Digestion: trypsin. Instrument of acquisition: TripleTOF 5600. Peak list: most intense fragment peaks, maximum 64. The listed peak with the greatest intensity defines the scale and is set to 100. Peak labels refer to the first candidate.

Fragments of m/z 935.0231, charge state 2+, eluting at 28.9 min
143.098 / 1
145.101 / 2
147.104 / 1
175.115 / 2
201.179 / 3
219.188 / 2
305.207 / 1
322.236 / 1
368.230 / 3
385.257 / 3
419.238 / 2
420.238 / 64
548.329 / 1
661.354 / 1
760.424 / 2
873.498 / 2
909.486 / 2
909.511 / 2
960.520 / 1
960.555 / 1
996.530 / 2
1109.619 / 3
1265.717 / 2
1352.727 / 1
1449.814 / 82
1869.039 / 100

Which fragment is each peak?
420.238 = b(1), 1109.619 = y(9), 368.230 = y(3)-NH3, 385.257 = y(3), 909.486 = y(7), 760.424 = b(5), 873.498 = b(6), 996.530 = y(8), 661.354 = b(4), 548.329 = y(4), 1352.727 = y(12), 960.520 = b(7)

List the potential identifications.
(+304.21)-DPSGVLSPYTYPLR
Assignment confidence: very strong

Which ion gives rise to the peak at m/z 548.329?
The peak at m/z 548.329 comes from y(4), that is, the last 4 residues (YPLR), charge 1+.

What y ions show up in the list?
y3, y4, y7, y8, y9 and y12.